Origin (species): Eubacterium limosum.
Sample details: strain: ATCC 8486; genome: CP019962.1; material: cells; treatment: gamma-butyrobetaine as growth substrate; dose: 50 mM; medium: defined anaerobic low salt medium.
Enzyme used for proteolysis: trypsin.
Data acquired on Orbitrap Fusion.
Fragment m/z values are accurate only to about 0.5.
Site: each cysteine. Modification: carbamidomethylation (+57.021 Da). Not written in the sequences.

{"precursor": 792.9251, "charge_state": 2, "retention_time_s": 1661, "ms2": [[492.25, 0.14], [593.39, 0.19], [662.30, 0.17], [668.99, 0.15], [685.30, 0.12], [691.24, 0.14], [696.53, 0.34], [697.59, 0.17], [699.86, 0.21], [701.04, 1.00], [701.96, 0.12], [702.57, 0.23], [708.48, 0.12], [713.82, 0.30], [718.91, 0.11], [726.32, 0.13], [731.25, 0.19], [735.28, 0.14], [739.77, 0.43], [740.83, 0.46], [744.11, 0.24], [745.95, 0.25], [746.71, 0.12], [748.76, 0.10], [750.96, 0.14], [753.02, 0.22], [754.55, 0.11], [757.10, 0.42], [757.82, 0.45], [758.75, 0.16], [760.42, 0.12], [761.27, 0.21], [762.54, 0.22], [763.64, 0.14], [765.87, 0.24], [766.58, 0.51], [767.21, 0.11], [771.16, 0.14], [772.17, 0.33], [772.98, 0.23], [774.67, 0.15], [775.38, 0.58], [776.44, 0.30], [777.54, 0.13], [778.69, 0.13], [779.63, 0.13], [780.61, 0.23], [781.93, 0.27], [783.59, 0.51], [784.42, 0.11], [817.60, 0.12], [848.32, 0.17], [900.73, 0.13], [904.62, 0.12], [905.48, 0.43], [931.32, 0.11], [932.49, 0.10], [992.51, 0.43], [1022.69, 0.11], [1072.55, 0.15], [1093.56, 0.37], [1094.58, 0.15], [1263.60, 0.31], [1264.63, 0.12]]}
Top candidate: ALHGLTSPAEFNVTK
Confidence: secure
Formula: C71H113N19O22
Precursor mass error: +3.1 ppm
Bonds covered: 7 of 14
Measured neutral mass: 1583.836 Da
Order not fixed by the main ion series: G4-L5, P8-A9, E10-K15
Peaks accounted for: b5 492.25, b6 593.39, b7-H2O 662.30, y13++ 701.04, y14++ 757.82, precursor-H2O++ 783.59, b9 848.32, y8 905.48, y9 992.51, y10 1093.56, y10 isotope 1094.58, y12 1263.60, y12 isotope 1264.63